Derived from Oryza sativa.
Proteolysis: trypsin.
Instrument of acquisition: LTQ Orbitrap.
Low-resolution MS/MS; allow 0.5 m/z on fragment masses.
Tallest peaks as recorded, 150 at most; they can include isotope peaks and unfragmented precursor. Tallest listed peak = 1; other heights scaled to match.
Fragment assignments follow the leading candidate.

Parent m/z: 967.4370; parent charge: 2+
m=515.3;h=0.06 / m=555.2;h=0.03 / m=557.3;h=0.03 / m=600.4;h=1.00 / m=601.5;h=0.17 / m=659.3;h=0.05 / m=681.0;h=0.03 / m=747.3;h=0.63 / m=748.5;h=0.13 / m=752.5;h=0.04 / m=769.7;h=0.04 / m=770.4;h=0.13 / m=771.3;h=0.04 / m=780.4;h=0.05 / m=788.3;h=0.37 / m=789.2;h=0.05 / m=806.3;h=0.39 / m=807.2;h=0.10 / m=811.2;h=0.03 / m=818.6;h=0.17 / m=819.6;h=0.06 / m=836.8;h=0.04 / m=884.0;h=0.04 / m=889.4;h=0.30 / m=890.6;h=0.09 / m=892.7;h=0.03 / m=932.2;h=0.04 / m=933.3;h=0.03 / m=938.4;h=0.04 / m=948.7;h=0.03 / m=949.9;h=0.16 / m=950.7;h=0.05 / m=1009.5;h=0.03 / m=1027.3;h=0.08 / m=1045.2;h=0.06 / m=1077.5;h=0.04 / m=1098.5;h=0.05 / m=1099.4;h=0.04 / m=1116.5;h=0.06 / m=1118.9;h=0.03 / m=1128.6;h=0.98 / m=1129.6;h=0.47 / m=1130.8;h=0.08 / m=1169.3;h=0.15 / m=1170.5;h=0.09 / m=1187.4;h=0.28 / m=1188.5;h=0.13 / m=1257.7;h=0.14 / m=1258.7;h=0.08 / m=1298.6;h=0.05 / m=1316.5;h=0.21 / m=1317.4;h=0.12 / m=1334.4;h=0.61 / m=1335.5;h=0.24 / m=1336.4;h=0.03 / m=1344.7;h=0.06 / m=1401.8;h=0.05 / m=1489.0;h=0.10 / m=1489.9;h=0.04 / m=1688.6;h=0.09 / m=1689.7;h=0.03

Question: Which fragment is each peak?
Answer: 515.3 b_6-H2O, 600.4 y_5, 601.5 y_5 isotope, 659.3 b_8-H2O, 747.3 y_6, 748.5 y_6 isotope, 780.4 y_16++, 788.3 b_9-H2O, 789.2 b_9-H2O isotope, 806.3 b_9, 807.2 b_9 isotope, 818.6 y_7, 819.6 y_7 isotope, 889.4 y_8, 890.6 y_8 isotope, 1027.3 b_12-H2O, 1045.2 b_12, 1098.5 b_13-H2O, 1099.4 b_13-H2O isotope, 1116.5 b_13, 1128.6 y_11, 1129.6 y_11 isotope, 1169.3 b_14-H2O, 1170.5 b_14-H2O isotope, 1187.4 b_14, 1188.5 b_14 isotope, 1257.7 y_12, 1258.7 y_12 isotope, 1316.5 b_15-H2O, 1317.4 b_15-H2O isotope, 1334.4 b_15, 1335.5 b_15 isotope, 1344.7 y_13, 1401.8 y_14, 1489.0 y_15, 1489.9 y_15 isotope, 1688.6 b_18, 1689.7 b_18 isotope

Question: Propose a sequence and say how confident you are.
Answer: DGSDASGSEPAAAAFPAWAR
Reliability: 99%

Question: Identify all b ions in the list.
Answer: b9, b12, b13, b14, b15 and b18.

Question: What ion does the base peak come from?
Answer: It is y_5 at m/z 600.4: the last 5 residues (PAWAR), charge 1+.